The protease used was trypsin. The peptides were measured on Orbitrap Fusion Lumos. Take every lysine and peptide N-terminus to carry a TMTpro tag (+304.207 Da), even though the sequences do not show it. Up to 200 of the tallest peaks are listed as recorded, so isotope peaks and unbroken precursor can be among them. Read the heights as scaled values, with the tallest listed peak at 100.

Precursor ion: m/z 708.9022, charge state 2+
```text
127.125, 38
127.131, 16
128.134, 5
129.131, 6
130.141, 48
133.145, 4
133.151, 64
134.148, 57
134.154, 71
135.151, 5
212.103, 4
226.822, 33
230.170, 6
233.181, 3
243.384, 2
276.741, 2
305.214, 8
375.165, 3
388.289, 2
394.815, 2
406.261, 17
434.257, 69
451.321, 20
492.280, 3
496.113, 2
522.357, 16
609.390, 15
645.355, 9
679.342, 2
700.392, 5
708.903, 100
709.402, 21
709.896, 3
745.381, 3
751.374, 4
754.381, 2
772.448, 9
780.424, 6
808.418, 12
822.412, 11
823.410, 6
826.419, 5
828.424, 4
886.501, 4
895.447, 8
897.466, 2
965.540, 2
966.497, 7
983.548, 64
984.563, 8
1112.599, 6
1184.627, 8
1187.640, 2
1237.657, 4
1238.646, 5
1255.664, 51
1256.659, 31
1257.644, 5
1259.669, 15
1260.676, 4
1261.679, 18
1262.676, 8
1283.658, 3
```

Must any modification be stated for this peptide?
No.

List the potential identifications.
1) EPNYSAK (firm, 99%)

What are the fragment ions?
451.32 y1 +K; 522.36 y2 +A; 609.39 y3 +S; 772.45 y4 +Y; 886.50 y5 +N; 983.55 y6 +P; 492.28 y6^2; 434.26 b1 +E; 645.36 b3 +PN; 808.42 b4 +Y; 895.45 b5 +S; 966.50 b6 +A; 965.54 y6-H2O; 406.26 a1; 780.42 a4; 700.39 precursor-NH3^2; 708.90 precursor^2; 212.10 internal PN; 375.17 internal PNY; 305.21 intact tag; 127.13 reporter; 127.13 reporter; 128.13 reporter; 129.13 reporter; 130.14 reporter; 133.15 reporter; 133.15 reporter; 134.15 reporter; 134.15 reporter; 135.15 reporter; 709.40 precursor^2+i

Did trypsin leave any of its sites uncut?
No missed cleavages.

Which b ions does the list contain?
b1, b3, b4, b5 and b6.